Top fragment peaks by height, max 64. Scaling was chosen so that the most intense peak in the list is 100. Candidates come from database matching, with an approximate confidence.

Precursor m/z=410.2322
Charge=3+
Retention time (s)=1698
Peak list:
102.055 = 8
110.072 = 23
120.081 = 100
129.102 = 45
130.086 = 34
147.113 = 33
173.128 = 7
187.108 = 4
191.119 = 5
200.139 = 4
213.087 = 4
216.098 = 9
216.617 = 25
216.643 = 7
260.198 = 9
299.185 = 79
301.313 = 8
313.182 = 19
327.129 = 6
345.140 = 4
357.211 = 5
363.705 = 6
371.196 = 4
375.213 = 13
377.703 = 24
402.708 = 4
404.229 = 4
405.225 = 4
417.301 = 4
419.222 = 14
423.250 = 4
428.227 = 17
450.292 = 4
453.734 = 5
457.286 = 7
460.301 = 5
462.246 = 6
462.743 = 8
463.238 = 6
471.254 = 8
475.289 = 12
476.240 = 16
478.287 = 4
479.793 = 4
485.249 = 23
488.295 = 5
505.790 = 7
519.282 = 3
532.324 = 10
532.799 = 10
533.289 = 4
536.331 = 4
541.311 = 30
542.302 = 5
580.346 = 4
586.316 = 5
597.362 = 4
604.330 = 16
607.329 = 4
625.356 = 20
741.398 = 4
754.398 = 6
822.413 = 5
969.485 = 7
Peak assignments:
147.11 y1 +K
260.20 y2 +L
475.29 y4 +TN
604.33 y5 +E
741.40 y6 +H
371.20 y6 2+
505.79 y8 2+ +RI
541.31 y9 2+ +A
375.21 b3 +FAR
488.30 b4 +I
625.36 b5 +H
313.18 b5 2+
754.40 b6 +E
377.70 b6 2+
428.23 b7 2+ +T
969.49 b8 +N
485.25 b8 2+
129.10 y1-H2O
130.09 y1-NH3
357.21 y3-NH3
586.32 y5-H2O
532.80 y9-NH3 2+
419.22 b7-H2O 2+
476.24 b8-H2O 2+
191.12 a2
460.30 a4
597.36 a5
404.23 parent-H2O 3+
216.10 int. TN
327.13 int. ETN-H2O
345.14 int. ETN
478.29 int. ARIH
102.06 immonium E
110.07 immonium H
120.08 immonium F
Best match: FARIHETNLK (prob. 0.99)
Formula: C55H89N17O15
Theoretical neutral mass: 1227.6724 Da
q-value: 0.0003
Source protein: Aconitate hydratase, mitochondrial (Aco2, Q99KI0)
Location: 691-700
Neutral mass: 1227.675 Da
Residues whose order the peaks leave open: none

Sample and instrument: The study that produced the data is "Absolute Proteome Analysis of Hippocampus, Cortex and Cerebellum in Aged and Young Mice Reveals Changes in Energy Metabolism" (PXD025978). Sample source (organism): Mus musculus. Experimental condition: strain: C57BL/10J; extract: SDS lysate, MED FASP LysC and trypsin digest. Proteins were digested with trypsin. Recorded with HCD fragmentation (instrument: Q Exactive HF).